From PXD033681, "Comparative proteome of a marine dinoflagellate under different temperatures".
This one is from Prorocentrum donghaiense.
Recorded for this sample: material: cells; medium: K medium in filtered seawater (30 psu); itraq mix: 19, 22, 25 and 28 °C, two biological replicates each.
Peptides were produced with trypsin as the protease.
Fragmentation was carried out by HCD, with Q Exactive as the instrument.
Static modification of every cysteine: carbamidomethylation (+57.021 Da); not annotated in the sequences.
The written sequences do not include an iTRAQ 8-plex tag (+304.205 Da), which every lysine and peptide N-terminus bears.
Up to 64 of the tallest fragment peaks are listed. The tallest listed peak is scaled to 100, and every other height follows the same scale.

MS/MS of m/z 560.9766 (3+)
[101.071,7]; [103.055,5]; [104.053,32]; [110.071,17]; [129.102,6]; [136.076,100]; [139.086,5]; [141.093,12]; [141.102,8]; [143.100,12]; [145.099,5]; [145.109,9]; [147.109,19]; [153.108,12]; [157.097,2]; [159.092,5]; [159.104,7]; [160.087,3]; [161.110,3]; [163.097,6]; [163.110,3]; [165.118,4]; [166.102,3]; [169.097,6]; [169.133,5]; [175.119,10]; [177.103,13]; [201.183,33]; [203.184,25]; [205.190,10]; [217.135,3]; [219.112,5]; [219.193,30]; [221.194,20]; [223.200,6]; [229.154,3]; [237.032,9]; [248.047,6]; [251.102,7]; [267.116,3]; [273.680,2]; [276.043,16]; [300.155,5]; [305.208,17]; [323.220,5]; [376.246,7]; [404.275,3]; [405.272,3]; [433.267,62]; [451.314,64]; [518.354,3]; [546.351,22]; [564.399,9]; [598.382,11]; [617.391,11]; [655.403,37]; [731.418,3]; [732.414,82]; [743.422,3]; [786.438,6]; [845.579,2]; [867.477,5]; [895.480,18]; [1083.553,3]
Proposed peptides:
1. QLADYMGFK - 95%
Explained intensity: 55%; Measured neutral mass: 1679.908 Da
Identified fragments:
- 101.07: Q immonium
- 104.05: M immonium
- 136.08: Y immonium
- 300.16: internal-LAD
- 305.21: intact tag
- 405.27: a1+
- 433.27: b1+
- 451.31: y1+
- 518.35: a2+
- 546.35: b2+
- 598.38: y2+
- 617.39: b3+
- 655.40: y3+
- 732.41: b4+
- 786.44: y4+
- 867.48: a5+
- 895.48: b5+